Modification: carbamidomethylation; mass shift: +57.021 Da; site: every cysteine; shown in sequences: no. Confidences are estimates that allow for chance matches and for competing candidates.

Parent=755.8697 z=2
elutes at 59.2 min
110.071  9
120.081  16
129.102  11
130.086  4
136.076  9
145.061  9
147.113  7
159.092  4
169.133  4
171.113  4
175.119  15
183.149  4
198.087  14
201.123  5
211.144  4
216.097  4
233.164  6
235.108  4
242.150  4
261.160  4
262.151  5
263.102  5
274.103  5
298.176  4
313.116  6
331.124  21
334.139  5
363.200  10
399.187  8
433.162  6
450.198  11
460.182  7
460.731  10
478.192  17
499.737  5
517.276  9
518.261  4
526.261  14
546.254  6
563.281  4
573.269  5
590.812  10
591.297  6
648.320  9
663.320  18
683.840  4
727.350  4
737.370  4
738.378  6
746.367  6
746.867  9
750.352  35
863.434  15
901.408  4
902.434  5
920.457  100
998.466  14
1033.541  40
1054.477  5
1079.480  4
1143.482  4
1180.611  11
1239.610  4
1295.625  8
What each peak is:
y1+: 175.119
y2+: 262.151
y3+: 363.200
y4+: 526.261
y5+: 663.320
y6+: 750.352
y7+: 863.434
y8+: 920.457
y8++: 460.731
y9+: 1033.541
y9++: 517.276
y10+: 1180.611
y10++: 590.812
y11+: 1295.625
y11++: 648.320
y12++: 683.840
y13++: 727.350
b2+: 145.061
b3+: 216.097
b4+: 331.124
b5+: 478.192
b3-H2O+: 198.087
b4-H2O+: 313.116
b5-H2O+: 460.182
b6-H2O+: 573.269
a5+: 450.198
parent-H2O++: 746.867
internal-LG: 171.113
internal-LS: 201.123
internal-FL-CO: 233.164
internal-DF-CO: 235.108
internal-FL: 261.160
internal-DF: 263.102
internal-SAD: 274.103
internal-ADF: 334.139
immonium H: 110.071
immonium F: 120.081
immonium Y: 136.076
Candidate peptides:
* GSADFLGLSHYTSR - 99%
Mods: none; Elemental formula: C66H99N19O22; Share of listed intensity explained: 78%; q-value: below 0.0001

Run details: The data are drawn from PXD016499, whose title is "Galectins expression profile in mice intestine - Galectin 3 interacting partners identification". The sample derives from Mus musculus. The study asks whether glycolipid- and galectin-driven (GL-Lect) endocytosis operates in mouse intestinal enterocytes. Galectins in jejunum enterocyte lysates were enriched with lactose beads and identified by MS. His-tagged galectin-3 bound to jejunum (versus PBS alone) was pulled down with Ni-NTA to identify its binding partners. Recorded for this sample: strain: C57BL/6; material: jejunum enterocytes. The peptides result from digestion with trypsin. How were the ions fragmented? By HCD.